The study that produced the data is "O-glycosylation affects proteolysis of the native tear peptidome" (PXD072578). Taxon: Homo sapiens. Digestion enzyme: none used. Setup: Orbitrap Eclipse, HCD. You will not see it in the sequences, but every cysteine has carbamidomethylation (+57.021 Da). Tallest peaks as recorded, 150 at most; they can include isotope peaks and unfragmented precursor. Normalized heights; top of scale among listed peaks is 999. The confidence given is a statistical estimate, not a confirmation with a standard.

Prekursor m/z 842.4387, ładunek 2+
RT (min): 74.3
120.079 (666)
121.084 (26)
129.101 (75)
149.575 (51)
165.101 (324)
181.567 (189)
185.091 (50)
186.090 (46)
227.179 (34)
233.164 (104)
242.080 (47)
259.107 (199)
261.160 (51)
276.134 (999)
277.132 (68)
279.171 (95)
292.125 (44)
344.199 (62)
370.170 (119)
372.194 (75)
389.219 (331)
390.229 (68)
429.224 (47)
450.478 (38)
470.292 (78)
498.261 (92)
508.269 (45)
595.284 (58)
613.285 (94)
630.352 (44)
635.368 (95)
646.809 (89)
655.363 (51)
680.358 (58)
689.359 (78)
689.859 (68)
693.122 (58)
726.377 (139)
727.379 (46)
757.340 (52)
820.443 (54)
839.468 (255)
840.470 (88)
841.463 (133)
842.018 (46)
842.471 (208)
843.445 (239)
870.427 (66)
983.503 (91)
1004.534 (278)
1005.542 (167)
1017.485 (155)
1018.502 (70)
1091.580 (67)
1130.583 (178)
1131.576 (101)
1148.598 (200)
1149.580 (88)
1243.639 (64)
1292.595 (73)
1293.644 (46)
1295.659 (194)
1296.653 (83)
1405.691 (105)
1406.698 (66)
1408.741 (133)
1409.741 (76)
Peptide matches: {"FQLFGSPSGQKDLLF": "99%"}
Formula: C80H118N18O22; Mass error: -2.4 ppm; Matched intensity: 55%; Bonds covered: 9 of 14; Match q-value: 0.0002; Organism: Homo sapiens; Neutral mass: 1682.863 Da; Order taken from the database: F1-Q2, P7-S8, G9-Q10, K11-D12, L14-F15
Fragment assignments:
276.134 b2+
120.079 imm F
389.219 b3+
1004.534 y9+
1148.598 y11+
259.107 b2-NH3+
1295.659 y12+
1130.583 y11-H2O+
1005.542 y9+ iso1
1408.741 y13+
370.170 internal-PSGQ
1405.691 b13+
635.368 y5+
279.171 y2+
646.809 b12++
1296.653 y12+ iso1
470.292 internal-KDLL
1409.741 y13+ iso1
372.194 b3-NH3+
1091.580 y10+
1406.698 b13+ iso1
820.443 y7+
261.160 y2-H2O+
185.091 internal-SP
292.125 internal-FGS
121.084 imm F iso1